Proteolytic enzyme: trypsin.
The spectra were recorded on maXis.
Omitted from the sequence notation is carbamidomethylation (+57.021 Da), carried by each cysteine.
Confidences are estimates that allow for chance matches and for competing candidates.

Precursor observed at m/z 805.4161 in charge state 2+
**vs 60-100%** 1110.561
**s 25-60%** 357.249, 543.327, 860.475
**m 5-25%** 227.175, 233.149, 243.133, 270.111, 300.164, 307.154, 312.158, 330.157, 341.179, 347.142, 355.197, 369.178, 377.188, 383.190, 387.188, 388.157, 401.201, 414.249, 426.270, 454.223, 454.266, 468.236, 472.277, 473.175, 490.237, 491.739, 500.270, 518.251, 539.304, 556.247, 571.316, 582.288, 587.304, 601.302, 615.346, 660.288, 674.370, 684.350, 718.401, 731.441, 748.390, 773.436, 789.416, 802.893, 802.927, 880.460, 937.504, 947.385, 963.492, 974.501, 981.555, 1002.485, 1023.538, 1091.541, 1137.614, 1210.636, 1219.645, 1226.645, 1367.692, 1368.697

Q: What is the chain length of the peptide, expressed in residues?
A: 14 amino acid residues.

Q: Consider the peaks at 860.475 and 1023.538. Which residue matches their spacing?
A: The gap comes to 163.063. The residue that fits is tyrosine (Y), residue mass 163.063.

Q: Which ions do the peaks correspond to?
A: y3 at 357.249; y4 at 543.327; y5 at 674.370; y6 at 773.436; y7 at 860.475; y8 at 1023.538; y9 at 1110.561; y12 at 1367.692; y12^2 at 684.350; b2 at 243.133; b4 at 401.201; b5 at 500.270; b6 at 587.304; b3-H2O at 312.158; b4-H2O at 383.190; a5 at 472.277; int ESAV at 387.188

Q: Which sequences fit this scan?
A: LESAVSYSVMWPIK (99%)

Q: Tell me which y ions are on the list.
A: y3, y4, y5, y6, y7, y8, y9 and y12.

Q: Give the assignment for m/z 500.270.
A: What appears at m/z 500.270 is b5, namely the first 5 residues (LESAV), charge 1+.

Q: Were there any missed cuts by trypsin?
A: No missed cleavages.

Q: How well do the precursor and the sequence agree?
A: A theoretical m/z of 805.4184 puts the error at -2.8 ppm.